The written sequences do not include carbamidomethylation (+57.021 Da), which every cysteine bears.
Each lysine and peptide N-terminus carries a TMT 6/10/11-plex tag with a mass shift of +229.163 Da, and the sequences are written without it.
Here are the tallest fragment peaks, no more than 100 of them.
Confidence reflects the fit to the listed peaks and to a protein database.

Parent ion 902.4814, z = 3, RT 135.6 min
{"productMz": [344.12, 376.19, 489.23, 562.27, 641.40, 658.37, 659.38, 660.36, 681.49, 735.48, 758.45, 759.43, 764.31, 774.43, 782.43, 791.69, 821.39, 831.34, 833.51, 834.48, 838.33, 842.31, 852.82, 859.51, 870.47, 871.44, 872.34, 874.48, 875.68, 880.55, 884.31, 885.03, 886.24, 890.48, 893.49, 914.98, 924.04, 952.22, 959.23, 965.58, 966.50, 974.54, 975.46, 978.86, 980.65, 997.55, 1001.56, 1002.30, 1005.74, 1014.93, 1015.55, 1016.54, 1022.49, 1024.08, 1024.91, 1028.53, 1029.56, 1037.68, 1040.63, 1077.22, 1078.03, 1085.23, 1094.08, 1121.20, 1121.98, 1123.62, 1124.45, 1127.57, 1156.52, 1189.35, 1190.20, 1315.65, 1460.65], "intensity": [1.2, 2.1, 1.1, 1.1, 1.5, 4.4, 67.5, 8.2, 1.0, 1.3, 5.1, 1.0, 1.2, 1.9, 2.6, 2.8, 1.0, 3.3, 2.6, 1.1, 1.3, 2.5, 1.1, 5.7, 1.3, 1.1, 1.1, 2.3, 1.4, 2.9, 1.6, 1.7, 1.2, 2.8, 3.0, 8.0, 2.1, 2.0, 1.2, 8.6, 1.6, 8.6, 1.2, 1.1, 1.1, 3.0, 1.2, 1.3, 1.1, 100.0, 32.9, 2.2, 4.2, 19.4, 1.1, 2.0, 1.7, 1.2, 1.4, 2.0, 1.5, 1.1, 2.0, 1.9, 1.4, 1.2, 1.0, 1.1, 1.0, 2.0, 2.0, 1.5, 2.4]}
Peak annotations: {"b18-H2O²⁺": 1014.93, "y4": 659.38, "b18²⁺": 1024.08, "b17-H2O²⁺": 965.58, "b17²⁺": 974.54, "y4 M+1": 660.36, "b16-H2O²⁺": 914.98, "y6": 859.51, "y5": 758.45, "y7": 1022.49, "b6": 831.34, "y15-H2O²⁺": 893.49, "b15-H2O²⁺": 833.51, "a7": 874.48, "y1": 376.19, "b16²⁺": 924.04, "y5 M+1": 759.43}
Proposed sequence: GDWSVGAPGGVQEITYTVPADK
Probability: 0.90
Modified residues: only the fixed ones; Monoisotopic mass: 2704.4114 Da; Mass error: +4.1 ppm; Intensity explained: 67%; Backbone bonds with an ion: 6 of 21; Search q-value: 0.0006; Protein match: Far upstream element-binding protein 3 (FUBP3, Q96I24); Residues: 344-365; Stretches of unproven order: G1-G6, A7-T15, P19-D21

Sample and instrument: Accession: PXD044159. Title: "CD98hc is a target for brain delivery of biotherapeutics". Biological source: Homo sapiens. Peptides were produced with trypsin as the protease. Instrument = Orbitrap Fusion; fragmentation = CID. The fragment scans are low resolution (about ±0.5 m/z).